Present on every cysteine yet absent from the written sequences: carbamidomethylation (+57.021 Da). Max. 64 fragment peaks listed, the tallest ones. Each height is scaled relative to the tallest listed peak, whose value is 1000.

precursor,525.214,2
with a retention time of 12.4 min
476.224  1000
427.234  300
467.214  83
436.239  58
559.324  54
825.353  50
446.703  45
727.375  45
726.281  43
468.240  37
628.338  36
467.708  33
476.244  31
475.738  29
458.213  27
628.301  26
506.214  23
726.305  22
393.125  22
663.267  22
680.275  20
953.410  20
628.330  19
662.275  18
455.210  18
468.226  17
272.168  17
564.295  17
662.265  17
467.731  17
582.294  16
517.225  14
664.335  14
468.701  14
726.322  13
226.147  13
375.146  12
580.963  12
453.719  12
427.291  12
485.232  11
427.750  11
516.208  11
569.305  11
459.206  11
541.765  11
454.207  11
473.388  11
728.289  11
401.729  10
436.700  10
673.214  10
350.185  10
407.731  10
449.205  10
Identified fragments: 476.224 [precursor-H3PO4 2+] | 559.324 [y5] | 628.338 [y6-H3PO4] | 506.214 [b4-H3PO4] | 393.125 [b3-H3PO4] | 680.275 [b6-H3PO4] | 272.168 [y2] | 726.322 [y6] | 516.208 [precursor-H2O 2+] | 673.214 [b5-H2O]
Candidate: S[Phospho]RS[Phospho]LSSPR
Confidence in the match: high
Modifications: phosphorylation on S1 and phosphorylation on S3
Formula: C35H66N14O19P2
Calculated mass: 1048.4104 Da
Matched intensity: 49%
Measured neutral mass: 1048.413 Da
Residues whose order the peaks leave open: S1-R2, L4-S6, P7-R8

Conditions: Taxon: Homo sapiens. HEK293T cells expressing GFP-fused SRC kinase domain variants were compared with GFP-only control cells. Phosphopeptides were enriched and analysed by phosphoproteomics to study the effects of the variants. Recorded for this sample: strain: HEK293T; material: cell lysate; extract: TiO2 phosphopeptide enrichment. The sample was digested using trypsin.